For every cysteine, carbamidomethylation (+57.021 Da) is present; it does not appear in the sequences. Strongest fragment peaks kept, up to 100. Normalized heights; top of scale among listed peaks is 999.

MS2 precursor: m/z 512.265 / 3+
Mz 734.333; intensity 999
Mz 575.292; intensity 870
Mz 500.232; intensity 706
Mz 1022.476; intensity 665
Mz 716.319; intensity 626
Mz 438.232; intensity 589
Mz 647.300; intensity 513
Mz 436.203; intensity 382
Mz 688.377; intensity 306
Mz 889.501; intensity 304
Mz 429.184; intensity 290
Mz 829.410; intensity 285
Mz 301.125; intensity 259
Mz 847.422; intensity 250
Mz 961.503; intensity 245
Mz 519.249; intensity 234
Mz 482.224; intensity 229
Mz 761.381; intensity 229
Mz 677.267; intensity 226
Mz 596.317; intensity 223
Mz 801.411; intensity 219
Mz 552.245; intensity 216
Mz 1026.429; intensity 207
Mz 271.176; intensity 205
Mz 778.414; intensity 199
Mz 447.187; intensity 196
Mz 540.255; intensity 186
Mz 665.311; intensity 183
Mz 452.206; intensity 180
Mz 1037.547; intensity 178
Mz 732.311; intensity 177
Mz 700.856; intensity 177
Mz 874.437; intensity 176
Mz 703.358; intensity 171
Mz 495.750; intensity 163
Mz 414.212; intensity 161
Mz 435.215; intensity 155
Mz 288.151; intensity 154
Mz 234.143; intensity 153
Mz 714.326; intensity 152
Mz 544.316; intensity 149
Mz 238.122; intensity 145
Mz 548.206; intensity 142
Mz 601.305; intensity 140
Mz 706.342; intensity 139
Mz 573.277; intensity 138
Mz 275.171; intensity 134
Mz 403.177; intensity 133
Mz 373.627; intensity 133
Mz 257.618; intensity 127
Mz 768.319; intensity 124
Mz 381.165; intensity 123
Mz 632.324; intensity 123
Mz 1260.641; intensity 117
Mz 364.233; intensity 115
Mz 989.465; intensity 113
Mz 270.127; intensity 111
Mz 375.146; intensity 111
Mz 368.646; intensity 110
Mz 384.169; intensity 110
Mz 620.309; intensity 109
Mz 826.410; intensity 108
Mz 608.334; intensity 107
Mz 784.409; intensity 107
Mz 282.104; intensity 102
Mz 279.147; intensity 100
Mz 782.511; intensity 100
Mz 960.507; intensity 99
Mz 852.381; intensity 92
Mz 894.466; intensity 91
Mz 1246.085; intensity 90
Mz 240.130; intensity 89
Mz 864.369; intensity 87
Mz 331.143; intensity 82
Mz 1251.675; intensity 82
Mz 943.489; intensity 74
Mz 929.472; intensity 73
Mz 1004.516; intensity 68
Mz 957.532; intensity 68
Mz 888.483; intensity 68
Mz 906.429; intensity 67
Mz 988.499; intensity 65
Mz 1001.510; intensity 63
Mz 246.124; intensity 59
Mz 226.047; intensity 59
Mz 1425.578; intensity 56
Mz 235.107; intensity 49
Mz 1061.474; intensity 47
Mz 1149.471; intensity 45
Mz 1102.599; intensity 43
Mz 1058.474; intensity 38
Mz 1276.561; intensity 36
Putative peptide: [+26.0157]-DKTEFSIIHYAGK 60%
Fragment annotation:
y3	275.171
y4	438.232
y5	575.292
y5^2	288.151
y6	688.377
y8	888.483
b4	500.232
b5	647.300
b6	734.333
b7	847.422
b8	960.507
b10	1260.641
b4-H2O	482.224
b6-H2O	716.319
b7-H2O	829.410
b8-NH3	943.489
a6	706.342
int IIH	364.233
int IHY	414.212
int HYAG	429.184

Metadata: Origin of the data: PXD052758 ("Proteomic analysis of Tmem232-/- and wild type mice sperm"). Sample species: Mus musculus. Enzymatic digestion was performed using trypsin. Analysis was carried out on timsTOF Pro. The software merged each recognised isotope cluster into one peak at charge 1.